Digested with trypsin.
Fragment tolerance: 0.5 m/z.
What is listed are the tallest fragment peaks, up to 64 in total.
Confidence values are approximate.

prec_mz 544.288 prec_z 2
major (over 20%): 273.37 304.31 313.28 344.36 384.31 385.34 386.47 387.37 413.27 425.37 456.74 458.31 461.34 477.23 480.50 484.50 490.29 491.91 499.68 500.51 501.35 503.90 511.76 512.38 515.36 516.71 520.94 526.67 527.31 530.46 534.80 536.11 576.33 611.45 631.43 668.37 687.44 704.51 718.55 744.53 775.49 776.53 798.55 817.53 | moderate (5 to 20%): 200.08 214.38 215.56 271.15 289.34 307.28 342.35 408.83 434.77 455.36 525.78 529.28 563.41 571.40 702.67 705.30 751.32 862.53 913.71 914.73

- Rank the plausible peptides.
  GAALAQVGMNR
Probability correct: 99%
Other candidates: none

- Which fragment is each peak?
  200.08	b3
271.15	y2-H2O
289.34	y2
313.28	b4
384.31	b5
477.23	y4
480.50	y9++
512.38	b6
576.33	y5
611.45	b7
668.37	b8
687.44	y6-NH3
704.51	y6
775.49	y7
776.53	y7 M+1

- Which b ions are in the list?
  b3, b4, b5, b6, b7 and b8.

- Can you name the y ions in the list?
  y2, y4, y5, y6, y7 and y9.

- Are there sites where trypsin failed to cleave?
  Zero.